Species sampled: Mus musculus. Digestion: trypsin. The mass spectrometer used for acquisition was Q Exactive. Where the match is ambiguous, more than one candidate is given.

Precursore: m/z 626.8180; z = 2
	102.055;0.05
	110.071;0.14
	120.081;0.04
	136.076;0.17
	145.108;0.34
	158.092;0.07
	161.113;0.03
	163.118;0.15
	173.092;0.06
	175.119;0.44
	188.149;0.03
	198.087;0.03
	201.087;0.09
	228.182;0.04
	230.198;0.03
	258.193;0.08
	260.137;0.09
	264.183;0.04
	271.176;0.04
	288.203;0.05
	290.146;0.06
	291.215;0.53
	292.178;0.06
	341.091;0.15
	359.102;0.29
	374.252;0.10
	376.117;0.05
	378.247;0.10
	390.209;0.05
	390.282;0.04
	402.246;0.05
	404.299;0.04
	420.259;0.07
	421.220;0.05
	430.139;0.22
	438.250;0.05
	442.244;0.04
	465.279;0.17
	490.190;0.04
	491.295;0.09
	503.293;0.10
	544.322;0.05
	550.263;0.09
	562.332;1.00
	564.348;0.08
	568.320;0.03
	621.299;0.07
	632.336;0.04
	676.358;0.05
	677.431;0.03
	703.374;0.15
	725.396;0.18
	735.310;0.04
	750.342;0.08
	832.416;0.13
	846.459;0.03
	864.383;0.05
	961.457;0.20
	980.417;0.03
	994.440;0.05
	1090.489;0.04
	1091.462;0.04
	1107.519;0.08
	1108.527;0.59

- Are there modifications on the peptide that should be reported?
  Yep: an iTRAQ 4-plex tag on the N-terminus.

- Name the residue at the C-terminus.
  That is arginine (R).

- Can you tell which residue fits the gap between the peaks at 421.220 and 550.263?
  Delta = 129.043; match: glutamate (E) (residue mass 129.043).

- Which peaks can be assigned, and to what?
  y1 at 175.12 | y2 at 288.20 | y4 at 503.29 | y5 at 632.34 | y6 at 703.37 | y7 at 832.42 | y8 at 961.46 | b1 at 292.18 | b2 at 421.22 | b3 at 550.26 | b4 at 621.30 | b5 at 750.34 | b6 at 864.38 | y1-NH3 at 158.09 | y2-NH3 at 271.18 | a1 at 264.18 | E immonium at 102.06 | F immonium at 120.08 | whole tag at 145.11

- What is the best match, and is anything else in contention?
  (itraq4)-FEEAENTLR
P(correct): 99%

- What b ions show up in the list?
  b1, b2, b3, b4, b5 and b6.

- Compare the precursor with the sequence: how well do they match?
  With a calculated m/z of 626.8181, the error comes to -0.2 ppm.